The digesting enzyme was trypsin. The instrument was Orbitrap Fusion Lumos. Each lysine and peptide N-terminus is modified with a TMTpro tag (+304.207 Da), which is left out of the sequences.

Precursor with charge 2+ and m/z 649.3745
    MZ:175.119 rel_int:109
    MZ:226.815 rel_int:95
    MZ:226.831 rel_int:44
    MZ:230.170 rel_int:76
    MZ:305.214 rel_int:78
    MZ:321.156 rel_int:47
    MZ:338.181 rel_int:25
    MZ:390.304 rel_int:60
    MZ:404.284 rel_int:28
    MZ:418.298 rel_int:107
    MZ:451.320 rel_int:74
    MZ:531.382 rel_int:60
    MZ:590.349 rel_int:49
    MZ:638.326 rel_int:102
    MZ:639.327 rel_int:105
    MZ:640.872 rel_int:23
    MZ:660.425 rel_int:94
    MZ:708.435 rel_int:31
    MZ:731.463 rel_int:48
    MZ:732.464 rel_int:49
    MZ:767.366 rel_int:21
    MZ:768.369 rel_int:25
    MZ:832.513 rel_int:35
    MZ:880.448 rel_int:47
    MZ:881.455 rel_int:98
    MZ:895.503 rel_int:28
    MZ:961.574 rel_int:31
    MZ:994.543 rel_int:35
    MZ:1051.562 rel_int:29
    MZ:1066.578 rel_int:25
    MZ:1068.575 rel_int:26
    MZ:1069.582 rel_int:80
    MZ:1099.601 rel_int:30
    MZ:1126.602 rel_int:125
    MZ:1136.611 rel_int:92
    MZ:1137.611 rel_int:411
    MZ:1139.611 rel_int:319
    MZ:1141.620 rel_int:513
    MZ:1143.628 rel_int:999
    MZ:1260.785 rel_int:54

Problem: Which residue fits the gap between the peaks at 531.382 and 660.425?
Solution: gap=129.043; residue=glutamate (E); residue mass=129.043

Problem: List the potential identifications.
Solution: {"LLEATQYR": 0.99}

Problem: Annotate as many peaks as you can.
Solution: y1 = 175.12, whole tag = 305.21, y2-NH3 = 321.16, y2 = 338.18, a1 = 390.30, b1 = 418.30, b2 = 531.38, y5 = 638.33, b3 = 660.43, b4 = 731.46, y6 = 767.37, b5 = 832.51, y7 = 880.45

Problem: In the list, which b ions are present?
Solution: b1, b2, b3, b4 and b5.

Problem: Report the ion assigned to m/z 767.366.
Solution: The annotation at m/z 767.366 is y6, which stands for the last 6 residues (EATQYR), charge 1+.

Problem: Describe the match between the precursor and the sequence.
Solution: m/z calculated: 649.3754. Resulting error: -1.4 ppm.

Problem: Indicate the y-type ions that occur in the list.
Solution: y1, y2, y5, y6 and y7.